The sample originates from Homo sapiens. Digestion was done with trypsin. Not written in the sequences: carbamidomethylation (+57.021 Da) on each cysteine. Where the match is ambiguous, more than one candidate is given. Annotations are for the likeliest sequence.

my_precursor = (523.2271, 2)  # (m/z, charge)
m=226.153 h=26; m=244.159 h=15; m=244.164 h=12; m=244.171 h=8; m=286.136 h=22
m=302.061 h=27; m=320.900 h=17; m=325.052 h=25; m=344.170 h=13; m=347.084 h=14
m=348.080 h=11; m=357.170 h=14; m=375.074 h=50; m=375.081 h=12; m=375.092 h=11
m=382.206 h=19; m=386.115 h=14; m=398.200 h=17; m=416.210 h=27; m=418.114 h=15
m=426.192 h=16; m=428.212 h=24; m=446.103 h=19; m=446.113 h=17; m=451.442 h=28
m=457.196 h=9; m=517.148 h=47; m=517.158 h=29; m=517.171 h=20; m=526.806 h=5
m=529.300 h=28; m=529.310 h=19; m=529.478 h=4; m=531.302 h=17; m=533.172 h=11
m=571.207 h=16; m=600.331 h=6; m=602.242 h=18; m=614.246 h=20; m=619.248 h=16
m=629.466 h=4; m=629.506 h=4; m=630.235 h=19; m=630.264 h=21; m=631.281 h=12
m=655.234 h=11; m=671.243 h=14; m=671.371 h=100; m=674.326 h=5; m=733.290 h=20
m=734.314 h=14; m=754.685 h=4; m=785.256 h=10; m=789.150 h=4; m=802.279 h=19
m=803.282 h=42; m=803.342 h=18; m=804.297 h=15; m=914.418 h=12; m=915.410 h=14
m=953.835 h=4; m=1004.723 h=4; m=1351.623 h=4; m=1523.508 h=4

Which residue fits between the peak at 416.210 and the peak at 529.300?
Observed difference: 113.090. Matching residue: leucine or isoleucine (L/I). Residue mass: 113.084.

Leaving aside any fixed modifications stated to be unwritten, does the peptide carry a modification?
Yes, it bears phosphorylation on Y2.

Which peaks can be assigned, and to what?
- y2, 244.16
- y4, 416.21
- y5, 529.30
- y6, 600.33
- y7, 671.37
- b2, 375.08
- b3, 446.11
- b4, 517.15
- b5, 630.24
- b7, 802.28
- y2-H2O, 226.15
- y4-H2O, 398.20
- a2, 347.08
- a3, 418.11
- a5, 602.24

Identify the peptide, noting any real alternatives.
MY[+79.9663]AALGDPK
ID confidence: 99%

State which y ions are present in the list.
y2, y4, y5, y6 and y7.

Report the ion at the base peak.
The ion y7 accounts for m/z 671.371: the last 7 residues (AALGDPK), charge 1+.

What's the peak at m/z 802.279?
m/z 802.279 is b7: the first 7 residues (MYAALGD), charge 1+.